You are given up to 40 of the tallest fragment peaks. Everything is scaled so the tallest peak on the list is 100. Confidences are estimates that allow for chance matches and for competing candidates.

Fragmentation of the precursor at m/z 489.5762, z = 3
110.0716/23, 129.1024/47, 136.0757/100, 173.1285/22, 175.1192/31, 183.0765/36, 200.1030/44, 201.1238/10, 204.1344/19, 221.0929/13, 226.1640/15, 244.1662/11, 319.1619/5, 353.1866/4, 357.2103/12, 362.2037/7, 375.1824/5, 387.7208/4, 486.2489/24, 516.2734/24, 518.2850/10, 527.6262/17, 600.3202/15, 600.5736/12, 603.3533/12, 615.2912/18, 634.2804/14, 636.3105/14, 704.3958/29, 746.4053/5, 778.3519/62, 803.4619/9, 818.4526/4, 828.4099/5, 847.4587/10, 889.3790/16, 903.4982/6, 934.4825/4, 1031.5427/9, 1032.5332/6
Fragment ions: 129.1024: y1-H2O; 136.0757: Imm-Y; 204.1344: y2; 221.0929: b2; 319.1619: y3; 516.2734: y10²⁺; 746.4053: y7; 847.4587: y8; 889.3790: b9-H2O; 934.4825: y9; 1031.5427: y10
Matches:
- YGTNPSTGEKLDGK [0.99]
Modifications: none | Elemental formula: C62H99N17O24 | Monoisotopic mass: 1465.7049 Da | Precursor error: +1.3 ppm | Backbone bonds with an ion: 7 of 13 | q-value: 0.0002 | From protein: RING-type E3 ubiquitin-protein ligase PPIL2 (Ppil2, Q9D787) | Protein positions: 73-86 | Organism: Mus musculus | Precursor neutral mass: 1465.707 Da

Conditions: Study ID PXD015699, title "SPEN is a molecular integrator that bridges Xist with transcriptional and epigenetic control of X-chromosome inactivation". In terms of species, the sample is from Mus musculus. Sample conditions: material: nuclear extract; extract: GFP-trap immunoprecipitate. The digest was prepared with trypsin. Which instrument and fragmentation? Q Exactive HF-X and HCD.